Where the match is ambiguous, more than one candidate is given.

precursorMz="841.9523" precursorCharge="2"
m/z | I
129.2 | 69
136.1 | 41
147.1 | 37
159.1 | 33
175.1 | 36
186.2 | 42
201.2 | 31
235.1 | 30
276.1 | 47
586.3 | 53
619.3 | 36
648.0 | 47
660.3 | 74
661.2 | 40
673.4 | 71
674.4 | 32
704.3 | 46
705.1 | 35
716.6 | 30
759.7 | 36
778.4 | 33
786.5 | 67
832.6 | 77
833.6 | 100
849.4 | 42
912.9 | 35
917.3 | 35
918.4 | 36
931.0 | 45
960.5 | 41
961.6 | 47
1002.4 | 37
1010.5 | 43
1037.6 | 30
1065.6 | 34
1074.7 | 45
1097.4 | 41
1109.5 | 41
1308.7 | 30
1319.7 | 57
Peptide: FQLSNGHLLSPLGSGR, probability 90%
Elemental formula: C74H119N23O22 | Monoisotopic mass: 1681.8900 Da | Bond coverage: 6 of 15 | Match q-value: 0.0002 | Taxon: Mus musculus | Order not fixed by the main ion series: F1-Q2, S4-L8, P11-G15
Fragment ions:
y1 175.1
b2 276.1
y6 586.3
a6 619.3
y13(2+) 648.0
y7 673.4
y7 isotope 674.4
y8 786.5
b9 1010.5
b10 1097.4

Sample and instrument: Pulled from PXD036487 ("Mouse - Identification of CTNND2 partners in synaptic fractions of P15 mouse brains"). The origin of the sample is Mus musculus. The sample: strain: Swiss; material: brain synaptic membrane fraction; time: postnatal day 15. Enzymatic digestion was performed using trypsin. Fragmentation was carried out by HCD, with Orbitrap Fusion as the instrument. MS2 resolution: low (0.5 m/z tolerance).